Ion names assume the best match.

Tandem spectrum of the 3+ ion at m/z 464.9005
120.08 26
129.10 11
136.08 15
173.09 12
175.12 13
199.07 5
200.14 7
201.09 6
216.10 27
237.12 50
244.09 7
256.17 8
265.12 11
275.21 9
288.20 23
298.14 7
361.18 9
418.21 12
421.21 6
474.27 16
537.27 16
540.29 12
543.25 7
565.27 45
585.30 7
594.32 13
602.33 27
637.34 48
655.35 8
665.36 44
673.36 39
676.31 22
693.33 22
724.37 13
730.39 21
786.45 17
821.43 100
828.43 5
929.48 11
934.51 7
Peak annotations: y7 = 821.43, y5 = 637.34, a2 = 216.10, y2 = 288.20, y6 = 724.37, y1 = 175.12, y4 = 540.29, b2 = 244.09, y8 = 934.51
Match: NETNLPSPHDLR - confident, 99%
Modified residues: none; Formula: C58H93N19O21; Calculated monoisotopic mass: 1391.6793 Da; Mass error: +0.2 ppm; Bonds covered: 8 of 11; Source protein: 1-phosphatidylinositol 4,5-bisphosphate phosphodiesterase gamma (LOC113505041, A0A7E5WSW5); Organism: Trichoplusia ni

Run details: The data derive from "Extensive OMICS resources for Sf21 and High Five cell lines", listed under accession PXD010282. Species listed for the study: Spodoptera frugiperda and Trichoplusia ni. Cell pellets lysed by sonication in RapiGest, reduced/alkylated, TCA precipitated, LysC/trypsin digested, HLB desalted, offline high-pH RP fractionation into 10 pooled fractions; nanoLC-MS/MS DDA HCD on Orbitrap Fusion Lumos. Sample conditions: strain: High Five; material: cells; extract: tryptic peptides, high pH reversed-phase prefractionated; method: MaxQuant Andromeda peak list, HCD FTMS. The protease here was trypsin. Fragments with a clear isotope pattern were recalculated as singly charged ions.